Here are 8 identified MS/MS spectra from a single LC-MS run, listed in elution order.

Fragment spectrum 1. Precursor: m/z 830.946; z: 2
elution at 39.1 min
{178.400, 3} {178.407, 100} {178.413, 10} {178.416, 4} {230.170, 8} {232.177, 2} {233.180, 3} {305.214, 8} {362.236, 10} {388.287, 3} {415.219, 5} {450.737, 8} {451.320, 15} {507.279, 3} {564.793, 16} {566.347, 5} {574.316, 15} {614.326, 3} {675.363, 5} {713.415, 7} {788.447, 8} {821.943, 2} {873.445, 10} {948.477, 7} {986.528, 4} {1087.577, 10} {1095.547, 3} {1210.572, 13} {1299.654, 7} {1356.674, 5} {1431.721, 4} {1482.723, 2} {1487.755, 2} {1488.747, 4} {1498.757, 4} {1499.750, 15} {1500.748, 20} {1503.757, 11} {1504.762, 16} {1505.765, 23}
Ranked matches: {"(+304.21)-GPDTLC(+57.02)FDK(+304.21)": "99%"}
Fragment ions:
{178.400, 3}[?] {178.407, 100}[?] {178.413, 10}[?] {178.416, 4}[?] {230.170, 8}[?] {232.177, 2}[?] {233.180, 3}[?] {305.214, 8}[whole tag] {362.236, 10}[b1] {388.287, 3}[?] {415.219, 5}[?] {450.737, 8}[?] {451.320, 15}[y1] {507.279, 3}[?] {564.793, 16}[?] {566.347, 5}[y2] {574.316, 15}[b3] {614.326, 3}[?] {675.363, 5}[b4] {713.415, 7}[y3] {788.447, 8}[b5] {821.943, 2}[precursor-H2O++] {873.445, 10}[y4] {948.477, 7}[b6] {986.528, 4}[y5] {1087.577, 10}[y6] {1095.547, 3}[b7] {1210.572, 13}[b8] {1299.654, 7}[y8] {1356.674, 5}[?] {1431.721, 4}[?] {1482.723, 2}[?] {1487.755, 2}[?] {1488.747, 4}[?] {1498.757, 4}[?] {1499.750, 15}[?] {1500.748, 20}[?] {1503.757, 11}[?] {1504.762, 16}[?] {1505.765, 23}[?]

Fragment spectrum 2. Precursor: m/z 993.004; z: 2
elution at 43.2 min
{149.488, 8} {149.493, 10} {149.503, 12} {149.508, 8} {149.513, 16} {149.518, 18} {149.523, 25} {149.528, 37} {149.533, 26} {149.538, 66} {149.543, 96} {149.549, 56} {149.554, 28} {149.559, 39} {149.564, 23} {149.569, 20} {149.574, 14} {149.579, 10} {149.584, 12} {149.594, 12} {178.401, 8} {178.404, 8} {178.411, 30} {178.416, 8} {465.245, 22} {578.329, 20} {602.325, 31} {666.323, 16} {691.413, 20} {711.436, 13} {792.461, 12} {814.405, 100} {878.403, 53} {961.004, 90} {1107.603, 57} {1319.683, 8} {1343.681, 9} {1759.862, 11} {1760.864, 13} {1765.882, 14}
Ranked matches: {"(+304.21)-C(+57.02)ILTTVDPDTGVM(+15.99)SR": "90%"}
Fragment ions:
{149.488, 8}[?] {149.493, 10}[?] {149.503, 12}[?] {149.508, 8}[?] {149.513, 16}[?] {149.518, 18}[?] {149.523, 25}[?] {149.528, 37}[?] {149.533, 26}[?] {149.538, 66}[?] {149.543, 96}[?] {149.549, 56}[?] {149.554, 28}[?] {149.559, 39}[?] {149.564, 23}[?] {149.569, 20}[?] {149.574, 14}[?] {149.579, 10}[?] {149.584, 12}[?] {149.594, 12}[?] {178.401, 8}[?] {178.404, 8}[?] {178.411, 30}[?] {178.416, 8}[?] {465.245, 22}[b1] {578.329, 20}[b2] {602.325, 31}[y6-CH4SO] {666.323, 16}[y6] {691.413, 20}[b3] {711.436, 13}[?] {792.461, 12}[b4] {814.405, 100}[y8-CH4SO] {878.403, 53}[y8] {961.004, 90}[precursor-CH4SO++] {1107.603, 57}[b7] {1319.683, 8}[b9] {1343.681, 9}[y13-CH4SO] {1759.862, 11}[?] {1760.864, 13}[?] {1765.882, 14}[?]

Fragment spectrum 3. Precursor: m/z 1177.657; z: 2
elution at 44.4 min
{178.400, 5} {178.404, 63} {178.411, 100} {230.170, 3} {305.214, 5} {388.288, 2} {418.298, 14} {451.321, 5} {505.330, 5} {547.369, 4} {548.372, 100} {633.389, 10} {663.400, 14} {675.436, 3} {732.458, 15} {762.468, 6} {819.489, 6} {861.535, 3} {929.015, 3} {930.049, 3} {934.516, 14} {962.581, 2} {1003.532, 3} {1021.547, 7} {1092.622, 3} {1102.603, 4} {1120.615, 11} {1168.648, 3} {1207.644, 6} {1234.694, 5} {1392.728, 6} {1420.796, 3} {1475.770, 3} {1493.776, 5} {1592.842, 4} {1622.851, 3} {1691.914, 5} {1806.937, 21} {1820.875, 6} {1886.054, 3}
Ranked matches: {"(+304.21)-LSQVSDSVSGQTVVDPK(+304.21)": "99%"}
Fragment ions:
{178.400, 5}[?] {178.404, 63}[?] {178.411, 100}[?] {230.170, 3}[?] {305.214, 5}[whole tag] {388.288, 2}[?] {418.298, 14}[b1] {451.321, 5}[y1] {505.330, 5}[b2] {547.369, 4}[?] {548.372, 100}[y2] {633.389, 10}[b3] {663.400, 14}[y3] {675.436, 3}[?] {732.458, 15}[b4] {762.468, 6}[y4] {819.489, 6}[b5] {861.535, 3}[y5] {929.015, 3}[?] {930.049, 3}[?] {934.516, 14}[b6] {962.581, 2}[y6] {1003.532, 3}[b7-H2O] {1021.547, 7}[b7] {1092.622, 3}[a8] {1102.603, 4}[b8-H2O] {1120.615, 11}[b8] {1168.648, 3}[precursor-H2O++] {1207.644, 6}[b9] {1234.694, 5}[y9] {1392.728, 6}[b11] {1420.796, 3}[y11] {1475.770, 3}[b12-H2O] {1493.776, 5}[b12] {1592.842, 4}[b13] {1622.851, 3}[y13] {1691.914, 5}[b14] {1806.937, 21}[b15] {1820.875, 6}[?] {1886.054, 3}[?]

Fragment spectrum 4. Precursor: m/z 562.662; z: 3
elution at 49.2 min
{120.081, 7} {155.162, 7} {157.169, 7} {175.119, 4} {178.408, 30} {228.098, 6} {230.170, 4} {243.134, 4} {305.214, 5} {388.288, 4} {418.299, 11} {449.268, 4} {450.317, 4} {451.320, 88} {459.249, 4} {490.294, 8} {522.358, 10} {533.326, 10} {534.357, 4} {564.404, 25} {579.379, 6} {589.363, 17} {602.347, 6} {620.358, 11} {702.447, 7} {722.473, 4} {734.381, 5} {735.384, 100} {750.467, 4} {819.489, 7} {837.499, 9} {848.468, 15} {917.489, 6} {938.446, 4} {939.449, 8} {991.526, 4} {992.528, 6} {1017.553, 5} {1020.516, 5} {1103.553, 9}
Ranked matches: {"(+304.21)-NAVLEADFAK(+304.21)": "99%"}
Fragment ions:
{120.081, 7}[immonium F] {155.162, 7}[?] {157.169, 7}[?] {175.119, 4}[?] {178.408, 30}[?] {228.098, 6}[?] {230.170, 4}[?] {243.134, 4}[?] {305.214, 5}[whole tag] {388.288, 4}[?] {418.299, 11}[?] {449.268, 4}[?] {450.317, 4}[?] {451.320, 88}[y1] {459.249, 4}[?] {490.294, 8}[b2] {522.358, 10}[y2] {533.326, 10}[?] {534.357, 4}[?] {564.404, 25}[?] {579.379, 6}[?] {589.363, 17}[b3] {602.347, 6}[?] {620.358, 11}[?] {702.447, 7}[b4] {722.473, 4}[?] {734.381, 5}[?] {735.384, 100}[?] {750.467, 4}[?] {819.489, 7}[?] {837.499, 9}[?] {848.468, 15}[?] {917.489, 6}[?] {938.446, 4}[?] {939.449, 8}[?] {991.526, 4}[?] {992.528, 6}[?] {1017.553, 5}[b7] {1020.516, 5}[?] {1103.553, 9}[?]

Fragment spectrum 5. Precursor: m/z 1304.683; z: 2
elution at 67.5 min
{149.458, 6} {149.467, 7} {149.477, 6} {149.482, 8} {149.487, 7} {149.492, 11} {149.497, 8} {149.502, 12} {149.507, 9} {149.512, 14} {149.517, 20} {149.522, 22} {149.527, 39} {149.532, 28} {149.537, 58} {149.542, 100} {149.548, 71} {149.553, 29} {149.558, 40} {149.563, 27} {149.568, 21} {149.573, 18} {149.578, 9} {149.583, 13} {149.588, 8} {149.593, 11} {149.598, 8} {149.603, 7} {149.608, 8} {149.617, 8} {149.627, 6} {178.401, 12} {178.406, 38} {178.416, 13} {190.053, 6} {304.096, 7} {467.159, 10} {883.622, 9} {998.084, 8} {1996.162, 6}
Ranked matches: {"(+42.01)-M(+15.99)NYM(+15.99)PGTASLIEDIDK(+304.21)K(+304.21)": "90%"}
Fragment ions:
{149.458, 6}[?] {149.467, 7}[?] {149.477, 6}[?] {149.482, 8}[?] {149.487, 7}[?] {149.492, 11}[?] {149.497, 8}[?] {149.502, 12}[?] {149.507, 9}[?] {149.512, 14}[?] {149.517, 20}[?] {149.522, 22}[?] {149.527, 39}[?] {149.532, 28}[?] {149.537, 58}[?] {149.542, 100}[?] {149.548, 71}[?] {149.553, 29}[?] {149.558, 40}[?] {149.563, 27}[?] {149.568, 21}[?] {149.573, 18}[?] {149.578, 9}[?] {149.583, 13}[?] {149.588, 8}[?] {149.593, 11}[?] {149.598, 8}[?] {149.603, 7}[?] {149.608, 8}[?] {149.617, 8}[?] {149.627, 6}[?] {178.401, 12}[?] {178.406, 38}[?] {178.416, 13}[?] {190.053, 6}[b1] {304.096, 7}[b2] {467.159, 10}[b3] {883.622, 9}[y2] {998.084, 8}[y13++] {1996.162, 6}[?]

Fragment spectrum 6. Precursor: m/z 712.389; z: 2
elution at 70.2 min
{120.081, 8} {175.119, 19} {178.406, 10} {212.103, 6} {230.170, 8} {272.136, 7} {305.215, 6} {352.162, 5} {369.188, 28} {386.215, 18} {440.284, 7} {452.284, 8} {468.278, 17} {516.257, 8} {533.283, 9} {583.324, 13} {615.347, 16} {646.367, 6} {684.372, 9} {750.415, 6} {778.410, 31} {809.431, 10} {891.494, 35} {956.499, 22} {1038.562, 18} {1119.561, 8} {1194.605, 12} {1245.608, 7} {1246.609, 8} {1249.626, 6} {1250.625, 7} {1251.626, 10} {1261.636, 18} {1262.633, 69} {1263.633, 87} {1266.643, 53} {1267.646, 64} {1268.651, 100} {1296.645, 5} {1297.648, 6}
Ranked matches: {"(+304.21)-YFYLFPNR": "99%"}
Fragment ions:
{120.081, 8}[immonium F] {175.119, 19}[y1] {178.406, 10}[?] {212.103, 6}[?] {230.170, 8}[?] {272.136, 7}[y2-NH3] {305.215, 6}[whole tag] {352.162, 5}[?] {369.188, 28}[y3-NH3] {386.215, 18}[y3] {440.284, 7}[a1] {452.284, 8}[?] {468.278, 17}[b1] {516.257, 8}[y4-NH3] {533.283, 9}[y4] {583.324, 13}[?] {615.347, 16}[b2] {646.367, 6}[y5] {684.372, 9}[?] {750.415, 6}[a3] {778.410, 31}[b3] {809.431, 10}[y6] {891.494, 35}[b4] {956.499, 22}[y7] {1038.562, 18}[b5] {1119.561, 8}[?] {1194.605, 12}[?] {1245.608, 7}[?] {1246.609, 8}[?] {1249.626, 6}[?] {1250.625, 7}[?] {1251.626, 10}[?] {1261.636, 18}[?] {1262.633, 69}[?] {1263.633, 87}[?] {1266.643, 53}[?] {1267.646, 64}[?] {1268.651, 100}[?] {1296.645, 5}[?] {1297.648, 6}[?]

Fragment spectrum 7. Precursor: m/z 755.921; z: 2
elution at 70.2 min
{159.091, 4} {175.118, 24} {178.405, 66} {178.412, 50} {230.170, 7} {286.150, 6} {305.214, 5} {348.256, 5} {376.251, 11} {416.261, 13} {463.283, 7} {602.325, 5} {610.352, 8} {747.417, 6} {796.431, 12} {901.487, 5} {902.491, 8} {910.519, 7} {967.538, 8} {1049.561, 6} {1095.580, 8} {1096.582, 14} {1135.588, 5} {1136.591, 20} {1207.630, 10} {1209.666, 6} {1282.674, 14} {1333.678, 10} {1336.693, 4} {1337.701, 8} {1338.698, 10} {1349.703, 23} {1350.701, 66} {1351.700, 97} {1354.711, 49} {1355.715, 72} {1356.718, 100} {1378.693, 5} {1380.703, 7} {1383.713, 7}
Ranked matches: {"(+304.21)-ASFWLGELQR": "90%"}
Fragment ions:
{159.091, 4}[immonium W] {175.118, 24}[y1] {178.405, 66}[?] {178.412, 50}[?] {230.170, 7}[?] {286.150, 6}[y2-NH3] {305.214, 5}[whole tag] {348.256, 5}[a1] {376.251, 11}[b1] {416.261, 13}[y3] {463.283, 7}[b2] {602.325, 5}[y5] {610.352, 8}[b3] {747.417, 6}[?] {796.431, 12}[b4] {901.487, 5}[y7] {902.491, 8}[?] {910.519, 7}[?] {967.538, 8}[?] {1049.561, 6}[?] {1095.580, 8}[b7] {1096.582, 14}[?] {1135.588, 5}[y9] {1136.591, 20}[?] {1207.630, 10}[?] {1209.666, 6}[?] {1282.674, 14}[?] {1333.678, 10}[?] {1336.693, 4}[?] {1337.701, 8}[?] {1338.698, 10}[?] {1349.703, 23}[?] {1350.701, 66}[?] {1351.700, 97}[?] {1354.711, 49}[?] {1355.715, 72}[?] {1356.718, 100}[?] {1378.693, 5}[?] {1380.703, 7}[?] {1383.713, 7}[?]

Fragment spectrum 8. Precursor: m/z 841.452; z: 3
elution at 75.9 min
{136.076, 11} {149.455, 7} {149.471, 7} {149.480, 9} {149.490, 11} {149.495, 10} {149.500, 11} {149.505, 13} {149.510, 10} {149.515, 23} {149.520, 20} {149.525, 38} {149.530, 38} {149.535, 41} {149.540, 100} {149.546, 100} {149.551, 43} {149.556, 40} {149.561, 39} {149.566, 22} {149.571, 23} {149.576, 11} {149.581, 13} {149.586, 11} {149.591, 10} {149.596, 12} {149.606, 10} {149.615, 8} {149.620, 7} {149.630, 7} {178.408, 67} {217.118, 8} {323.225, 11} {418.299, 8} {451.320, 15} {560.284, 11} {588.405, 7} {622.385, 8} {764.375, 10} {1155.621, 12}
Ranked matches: {"(+304.21)-LAVTSYTDIADLM(+15.99)DAGNK(+304.21)": "90%"}
Fragment ions:
{136.076, 11}[immonium Y] {149.455, 7}[?] {149.471, 7}[?] {149.480, 9}[?] {149.490, 11}[?] {149.495, 10}[?] {149.500, 11}[?] {149.505, 13}[?] {149.510, 10}[?] {149.515, 23}[?] {149.520, 20}[?] {149.525, 38}[?] {149.530, 38}[?] {149.535, 41}[?] {149.540, 100}[?] {149.546, 100}[?] {149.551, 43}[?] {149.556, 40}[?] {149.561, 39}[?] {149.566, 22}[?] {149.571, 23}[?] {149.576, 11}[?] {149.581, 13}[?] {149.586, 11}[?] {149.591, 10}[?] {149.596, 12}[?] {149.606, 10}[?] {149.615, 8}[?] {149.620, 7}[?] {149.630, 7}[?] {178.408, 67}[?] {217.118, 8}[?] {323.225, 11}[?] {418.299, 8}[b1] {451.320, 15}[y1] {560.284, 11}[?] {588.405, 7}[b3] {622.385, 8}[y3] {764.375, 10}[?] {1155.621, 12}[b8]

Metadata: Taxon: Homo sapiens. Sample conditions: strain: HCT116; material: cell lysate; extract: soluble fraction after 48-58 °C heat gradient; multiplexed treatments: water control, O-acetyl-ADP-ribose, ADP-ribose, nicotinamide, NAD, AMP (1 mM each). Digestion was done with trypsin. How were the spectra acquired? On Orbitrap Fusion Lumos, using HCD.